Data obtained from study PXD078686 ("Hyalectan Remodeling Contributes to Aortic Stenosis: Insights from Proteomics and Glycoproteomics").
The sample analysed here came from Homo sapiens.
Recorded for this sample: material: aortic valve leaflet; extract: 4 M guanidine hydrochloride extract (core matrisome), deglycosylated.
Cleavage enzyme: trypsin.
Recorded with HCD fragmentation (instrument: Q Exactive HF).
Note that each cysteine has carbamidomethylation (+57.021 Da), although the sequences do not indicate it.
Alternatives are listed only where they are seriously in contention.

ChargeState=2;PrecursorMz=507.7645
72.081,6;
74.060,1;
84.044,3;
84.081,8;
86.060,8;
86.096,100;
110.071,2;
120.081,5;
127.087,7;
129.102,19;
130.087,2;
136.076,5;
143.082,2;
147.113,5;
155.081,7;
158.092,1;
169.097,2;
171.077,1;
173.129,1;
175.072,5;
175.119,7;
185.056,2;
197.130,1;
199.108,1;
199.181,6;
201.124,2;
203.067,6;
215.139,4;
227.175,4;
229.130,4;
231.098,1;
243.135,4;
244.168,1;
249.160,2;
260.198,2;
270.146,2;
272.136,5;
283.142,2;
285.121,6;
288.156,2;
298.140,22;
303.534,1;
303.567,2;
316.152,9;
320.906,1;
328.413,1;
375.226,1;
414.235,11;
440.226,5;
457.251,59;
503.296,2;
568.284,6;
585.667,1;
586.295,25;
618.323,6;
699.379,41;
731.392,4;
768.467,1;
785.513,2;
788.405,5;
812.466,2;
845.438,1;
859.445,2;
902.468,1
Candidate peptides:
* DSILEPANR, almost certain
Formula: C42H71N13O16; Mass error: +0.3 ppm; Intensity explained: 71%; Backbone bonds with an ion: 5 of 8; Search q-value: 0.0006; Protein: Collagen alpha-6(VI) chain (COL6A6, A6NMZ7); Residues whose order the peaks leave open: D1-S2, P6-N8
Explained peaks: {"immonium E-H2O": 84.044, "immonium L/I": 86.096, "y1-NH3": 158.092, "int(PA)": 169.097, "int(SI-CO)": 173.129, "a2": 175.072, "y1": 175.119, "b2-H2O": 185.056, "int(IL-CO)": 199.181, "int(SI)": 201.124, "b2": 203.067, "int(LE-CO)": 215.139, "int(IL)": 227.175, "y4++": 229.130, "int(LE)": 243.135, "y2-NH3": 272.136, "int(PAN)": 283.142, "a3": 288.156, "b3-H2O": 298.140, "b3": 316.152, "y4-NH3": 440.226, "y4": 457.251, "y5-H2O": 568.284, "y5": 586.295, "y6": 699.379, "y7": 812.466}